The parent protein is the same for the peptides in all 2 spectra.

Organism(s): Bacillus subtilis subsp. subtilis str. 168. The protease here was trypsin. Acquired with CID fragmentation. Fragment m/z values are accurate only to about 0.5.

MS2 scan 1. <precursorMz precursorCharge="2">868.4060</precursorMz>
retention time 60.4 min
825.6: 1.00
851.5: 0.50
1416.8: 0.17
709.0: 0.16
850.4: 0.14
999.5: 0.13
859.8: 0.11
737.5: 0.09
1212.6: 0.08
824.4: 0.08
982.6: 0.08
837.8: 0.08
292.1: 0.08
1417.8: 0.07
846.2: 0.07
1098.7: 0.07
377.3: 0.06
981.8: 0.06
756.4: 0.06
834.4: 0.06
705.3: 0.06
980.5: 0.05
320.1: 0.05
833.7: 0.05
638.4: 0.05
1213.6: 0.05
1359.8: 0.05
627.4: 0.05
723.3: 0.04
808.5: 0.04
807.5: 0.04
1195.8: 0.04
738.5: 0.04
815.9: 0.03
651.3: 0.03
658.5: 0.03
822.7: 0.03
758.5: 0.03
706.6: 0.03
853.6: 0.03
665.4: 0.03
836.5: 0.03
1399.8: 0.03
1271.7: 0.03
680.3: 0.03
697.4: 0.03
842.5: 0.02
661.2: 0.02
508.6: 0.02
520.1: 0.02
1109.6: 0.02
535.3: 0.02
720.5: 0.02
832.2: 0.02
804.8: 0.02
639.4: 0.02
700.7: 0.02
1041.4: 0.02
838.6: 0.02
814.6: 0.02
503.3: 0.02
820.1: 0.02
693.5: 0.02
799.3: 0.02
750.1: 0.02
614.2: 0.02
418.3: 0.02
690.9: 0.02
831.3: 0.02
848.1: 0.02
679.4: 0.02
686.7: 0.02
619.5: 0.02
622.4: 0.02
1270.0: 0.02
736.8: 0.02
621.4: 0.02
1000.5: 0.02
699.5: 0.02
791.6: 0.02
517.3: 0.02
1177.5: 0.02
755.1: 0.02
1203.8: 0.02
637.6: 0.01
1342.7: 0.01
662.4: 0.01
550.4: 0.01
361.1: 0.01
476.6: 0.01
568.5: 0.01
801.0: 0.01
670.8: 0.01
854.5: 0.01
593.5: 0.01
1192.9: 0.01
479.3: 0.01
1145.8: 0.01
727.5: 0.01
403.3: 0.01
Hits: {"[+57.0215]-YVGFNVQDETQNHK": "probable, 85%"}
Identified fragments: 377.3: b3 | 627.4: y5 | 638.4: b5 | 639.4: b5 M+1 | 709.0: y12^2 | 720.5: b6-NH3 | 737.5: b6 | 756.4: y6 | 758.5: y13^2 | 853.6: y7-H2O | 859.8: parent-H2O^2 | 980.5: b8 | 982.6: y8-NH3 | 999.5: y8 | 1000.5: y8 M+1 | 1098.7: y9 | 1109.6: b9 | 1212.6: y10 | 1213.6: y10 M+1 | 1359.8: y11 | 1416.8: y12 | 1417.8: y12 M+1

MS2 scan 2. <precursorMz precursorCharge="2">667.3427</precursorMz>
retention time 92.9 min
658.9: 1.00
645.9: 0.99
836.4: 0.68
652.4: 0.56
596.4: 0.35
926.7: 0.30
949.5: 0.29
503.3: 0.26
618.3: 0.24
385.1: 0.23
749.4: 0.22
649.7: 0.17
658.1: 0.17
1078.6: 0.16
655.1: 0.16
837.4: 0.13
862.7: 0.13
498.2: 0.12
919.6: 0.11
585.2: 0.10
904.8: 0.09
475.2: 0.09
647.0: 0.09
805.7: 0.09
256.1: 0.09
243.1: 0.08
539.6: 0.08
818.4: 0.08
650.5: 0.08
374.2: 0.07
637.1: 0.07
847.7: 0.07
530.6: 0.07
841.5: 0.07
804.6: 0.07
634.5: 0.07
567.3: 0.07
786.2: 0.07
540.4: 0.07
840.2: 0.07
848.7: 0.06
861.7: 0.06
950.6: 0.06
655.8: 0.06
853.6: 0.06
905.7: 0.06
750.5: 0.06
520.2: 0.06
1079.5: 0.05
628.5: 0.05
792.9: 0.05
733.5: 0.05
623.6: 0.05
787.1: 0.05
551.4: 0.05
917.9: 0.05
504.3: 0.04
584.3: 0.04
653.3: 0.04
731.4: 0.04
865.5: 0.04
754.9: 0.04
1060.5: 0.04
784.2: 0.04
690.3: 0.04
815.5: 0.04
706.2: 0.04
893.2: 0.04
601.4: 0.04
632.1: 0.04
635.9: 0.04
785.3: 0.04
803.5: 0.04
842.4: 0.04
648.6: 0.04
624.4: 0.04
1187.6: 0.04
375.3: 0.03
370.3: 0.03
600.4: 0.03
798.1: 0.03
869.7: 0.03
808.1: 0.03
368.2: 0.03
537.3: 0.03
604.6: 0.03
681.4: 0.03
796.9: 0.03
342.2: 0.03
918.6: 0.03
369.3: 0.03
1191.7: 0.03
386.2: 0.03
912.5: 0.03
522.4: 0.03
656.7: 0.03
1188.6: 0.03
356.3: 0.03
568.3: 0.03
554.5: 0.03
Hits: {"[+43.0058]-VIELSMDEARK": "probable, 85%"}
Identified fragments: 256.1: b2 | 374.2: y3 | 385.1: b3 | 386.2: b3 M+1 | 475.2: y8^2 | 498.2: b4 | 503.3: y4 | 504.3: y4 M+1 | 539.6: y9^2 | 567.3: b5-H2O | 568.3: b5-H2O M+1 | 585.2: b5 | 596.4: y10^2 | 600.4: y5-H2O | 618.3: y5 | 658.1: parent-H2O^2 | 731.4: y6-H2O | 749.4: y6 | 750.5: y6 M+1 | 818.4: y7-H2O | 836.4: y7 | 837.4: y7 M+1 | 949.5: y8 | 950.6: y8 M+1 | 1060.5: y9-H2O | 1078.6: y9 | 1079.5: y9 M+1 | 1187.6: b10 | 1188.6: b10 M+1 | 1191.7: y10

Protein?
Negative regulator of genetic competence ClpC/MecB (clpC, P37571).

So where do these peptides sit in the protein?
VIELSMDEARK (87-97), YVGFNVQDETQNHK (670-683).

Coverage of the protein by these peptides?
3% coverage, from 25 of 810 residues.